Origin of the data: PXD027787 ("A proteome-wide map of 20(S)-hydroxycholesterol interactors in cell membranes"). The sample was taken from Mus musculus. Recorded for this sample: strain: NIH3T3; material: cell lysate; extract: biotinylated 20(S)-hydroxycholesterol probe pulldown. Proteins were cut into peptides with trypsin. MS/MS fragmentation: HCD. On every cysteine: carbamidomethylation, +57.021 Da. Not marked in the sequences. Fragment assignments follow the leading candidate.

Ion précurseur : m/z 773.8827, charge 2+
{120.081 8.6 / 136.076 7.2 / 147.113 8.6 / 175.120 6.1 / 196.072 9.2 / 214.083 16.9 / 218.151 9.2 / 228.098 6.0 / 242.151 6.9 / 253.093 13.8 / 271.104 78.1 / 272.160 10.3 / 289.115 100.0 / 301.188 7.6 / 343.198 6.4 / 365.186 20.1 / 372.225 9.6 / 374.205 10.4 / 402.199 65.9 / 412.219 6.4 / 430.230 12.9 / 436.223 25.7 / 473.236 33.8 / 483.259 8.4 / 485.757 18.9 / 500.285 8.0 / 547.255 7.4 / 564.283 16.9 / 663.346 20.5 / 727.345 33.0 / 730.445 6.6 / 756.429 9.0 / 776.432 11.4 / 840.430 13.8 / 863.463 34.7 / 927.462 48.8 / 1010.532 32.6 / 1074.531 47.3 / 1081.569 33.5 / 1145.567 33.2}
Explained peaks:
| m/z | ion |
|---|---|
| 120.081 | immonium F |
| 136.076 | immonium Y |
| 147.113 | y(1) |
| 214.083 | b(2)-18 |
| 218.151 | y(2) |
| 242.151 | GLA internal |
| 271.104 | b(3)-18 |
| 272.160 | TGL internal |
| 289.115 | b(3) |
| 301.188 | y(3)-64 |
| 343.198 | TGLA internal |
| 365.186 | y(3) |
| 372.225 | y(4)-64 |
| 374.205 | a(4) |
| 402.199 | b(4) |
| 436.223 | y(4) |
| 473.236 | b(5) |
| 500.285 | y(5)-64 |
| 547.255 | y(5)-17 |
| 564.283 | y(5) |
| 663.346 | y(6)-64 |
| 727.345 | y(6) |
| 776.432 | y(7)-64 |
| 840.430 | y(7) |
| 863.463 | y(8)-64 |
| 927.462 | y(8) |
| 1010.532 | y(9)-64 |
| 1074.531 | y(9) |
| 1081.569 | y(10)-64 |
| 1145.567 | y(10) |
Potential peptides:
* [Carbamyl]-STGLAFSLYQAM[Oxidation]AK (prob. 0.90)
Formula: C68H107N17O22S; Calculated mass: 1545.7497 Da; Error: +0.7 ppm; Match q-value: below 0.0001; Taxon: Mus musculus; Neutral mass: 1545.751 Da